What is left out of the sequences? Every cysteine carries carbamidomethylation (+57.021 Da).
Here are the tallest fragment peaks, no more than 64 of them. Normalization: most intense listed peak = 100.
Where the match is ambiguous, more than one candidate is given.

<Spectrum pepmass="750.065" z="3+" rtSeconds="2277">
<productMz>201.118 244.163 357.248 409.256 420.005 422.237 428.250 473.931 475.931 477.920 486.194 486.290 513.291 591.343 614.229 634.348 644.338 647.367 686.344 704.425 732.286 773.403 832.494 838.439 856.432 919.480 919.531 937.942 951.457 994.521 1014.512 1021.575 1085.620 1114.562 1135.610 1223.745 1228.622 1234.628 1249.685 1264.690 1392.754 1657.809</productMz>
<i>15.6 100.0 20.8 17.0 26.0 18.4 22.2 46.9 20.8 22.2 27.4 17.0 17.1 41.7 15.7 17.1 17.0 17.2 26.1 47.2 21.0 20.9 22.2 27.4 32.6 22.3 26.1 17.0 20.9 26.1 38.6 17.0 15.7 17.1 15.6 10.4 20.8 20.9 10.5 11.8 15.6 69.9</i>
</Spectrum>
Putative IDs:
1. EGALDLSGLSAVDTSQLFSIPK, 0.99
PTMs: none
Monoisotopic mass: 2247.1634 Da
Intensity explained: 50%
Bonds covered: 11 of 21
Source protein: Phosphoenolpyruvate carboxykinase [GTP], mitochondrial (Pck2, Q8BH04)
Species: Mus musculus
Neutral mass: 2247.173 Da
Residues whose order the peaks leave open: E1-S7, G8-L9, S10-A11, F18-S19, P21-K22
Annotation: 244.163 [y2], 1657.809 [b17], 704.425 [y6], 591.343 [y5], 1014.512 [b11], 856.432 [b9], 838.439 [b9-H2O], 686.344 [b7], 919.531 [y8], 832.494 [y7], 773.403 [y15-NH3++], 357.248 [y3], 1228.622 [b13], 1135.610 [y10], 1392.754 [y13]

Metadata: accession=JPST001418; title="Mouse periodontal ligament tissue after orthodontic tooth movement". Source organism: Mus musculus. Sample conditions: strain: C57BL/6J; material: periodontal ligament, distal side (tension); treatment: orthodontic tooth movement (Ni-Ti coil spring, 25 gf); time: 14 days. The digestion used trypsin. The data come from TripleTOF 5600.